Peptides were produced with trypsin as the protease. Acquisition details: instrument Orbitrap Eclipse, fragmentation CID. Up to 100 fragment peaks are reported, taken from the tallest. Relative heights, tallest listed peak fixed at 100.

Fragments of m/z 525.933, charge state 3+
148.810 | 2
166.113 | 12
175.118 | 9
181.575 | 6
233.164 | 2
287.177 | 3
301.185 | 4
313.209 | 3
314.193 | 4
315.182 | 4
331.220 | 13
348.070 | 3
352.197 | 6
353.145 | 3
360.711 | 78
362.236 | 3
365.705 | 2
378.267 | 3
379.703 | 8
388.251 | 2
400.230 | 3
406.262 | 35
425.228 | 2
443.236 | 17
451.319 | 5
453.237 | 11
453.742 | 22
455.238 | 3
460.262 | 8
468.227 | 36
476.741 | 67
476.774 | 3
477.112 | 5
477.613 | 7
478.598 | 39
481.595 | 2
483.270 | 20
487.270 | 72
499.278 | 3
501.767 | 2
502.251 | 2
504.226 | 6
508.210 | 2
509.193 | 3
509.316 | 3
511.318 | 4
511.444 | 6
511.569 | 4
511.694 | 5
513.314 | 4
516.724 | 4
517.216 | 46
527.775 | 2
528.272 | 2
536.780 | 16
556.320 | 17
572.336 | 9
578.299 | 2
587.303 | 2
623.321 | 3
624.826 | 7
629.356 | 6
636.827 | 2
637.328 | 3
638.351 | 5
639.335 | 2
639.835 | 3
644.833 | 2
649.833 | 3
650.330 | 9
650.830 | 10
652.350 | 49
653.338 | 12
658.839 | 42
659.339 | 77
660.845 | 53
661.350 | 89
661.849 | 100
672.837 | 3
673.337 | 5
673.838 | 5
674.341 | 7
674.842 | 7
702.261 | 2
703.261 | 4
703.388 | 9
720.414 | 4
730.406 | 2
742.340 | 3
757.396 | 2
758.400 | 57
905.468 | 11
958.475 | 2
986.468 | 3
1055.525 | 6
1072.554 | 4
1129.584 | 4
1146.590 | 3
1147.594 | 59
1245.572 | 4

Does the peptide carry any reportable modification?
Yes, this peptide has a TMTpro tag on the N-terminus and phosphorylation on S3.

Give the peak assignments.
175.118 y1, 331.220 y2, 166.113 y2²⁺, 460.262 y3, 287.177 y4²⁺, 720.414 y5, 360.711 y5²⁺, 425.228 y6²⁺, 453.742 y7²⁺, 406.262 b1, 1245.572 b8, 313.209 y2-H2O, 314.193 y2-NH3, 443.236 y3-NH3, 556.320 y4-NH3, 703.388 y5-NH3, 352.197 y5-NH3²⁺, 1072.554 y9-H3PO4, 536.780 y9-H3PO4²⁺, 572.336 b3-H3PO4, 629.356 b4-H3PO4, 758.400 b5-H3PO4, 905.468 b6-H3PO4, 1147.594 b8-H3PO4, 652.350 b9-H3PO4²⁺, 378.267 a1

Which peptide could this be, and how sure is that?
(tmtpro)-TPS(ph)GEFLERR
P(correct): 0.99

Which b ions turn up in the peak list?
b1 and b8.